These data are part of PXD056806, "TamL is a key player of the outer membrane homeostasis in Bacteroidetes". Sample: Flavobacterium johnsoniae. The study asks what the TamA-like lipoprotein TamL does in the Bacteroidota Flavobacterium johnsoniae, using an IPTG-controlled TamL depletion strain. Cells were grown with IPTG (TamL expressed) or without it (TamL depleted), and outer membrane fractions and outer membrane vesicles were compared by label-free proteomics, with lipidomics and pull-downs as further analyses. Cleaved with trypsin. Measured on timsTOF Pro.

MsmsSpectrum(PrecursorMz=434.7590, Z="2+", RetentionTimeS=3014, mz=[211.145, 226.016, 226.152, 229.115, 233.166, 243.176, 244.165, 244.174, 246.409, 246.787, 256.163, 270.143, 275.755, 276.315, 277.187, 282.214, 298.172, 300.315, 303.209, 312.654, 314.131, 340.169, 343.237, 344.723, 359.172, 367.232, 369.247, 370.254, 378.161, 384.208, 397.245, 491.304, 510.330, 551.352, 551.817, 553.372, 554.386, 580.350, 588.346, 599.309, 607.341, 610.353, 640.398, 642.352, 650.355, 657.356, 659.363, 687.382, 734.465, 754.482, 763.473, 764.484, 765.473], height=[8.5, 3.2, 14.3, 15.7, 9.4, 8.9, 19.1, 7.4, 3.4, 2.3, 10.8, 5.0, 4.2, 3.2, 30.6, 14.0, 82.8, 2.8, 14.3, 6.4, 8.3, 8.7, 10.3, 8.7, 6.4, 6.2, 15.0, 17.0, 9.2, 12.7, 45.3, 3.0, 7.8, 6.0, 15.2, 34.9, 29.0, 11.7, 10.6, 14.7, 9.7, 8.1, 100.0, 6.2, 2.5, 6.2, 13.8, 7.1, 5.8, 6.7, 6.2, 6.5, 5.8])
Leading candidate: DLSPLVPK, probability 95%
Theoretical neutral mass: 867.5066 Da
Error: -3.6 ppm
Backbone bonds with an ion: 4 of 7
Source protein: Acetyl-CoA C-acetyltransferase (SAMN05444388_104264, A0A1M5MQS3)
Position in protein: 162-169
Organism: Flavobacterium johnsoniae
Precursor neutral mass: 867.503 Da
Order not shown by the fragments: D1-L2, P4-L5, P7-K8
Interpreted peaks: 640.398 is y6, 298.172 is internal LSP, 397.245 is internal SPLV, 553.372 is y5, 277.187 is y5++, 244.165 is y2, 229.115 is b2, 226.152 is y2-H2O, 343.237 is y3, 607.341 is b6-H2O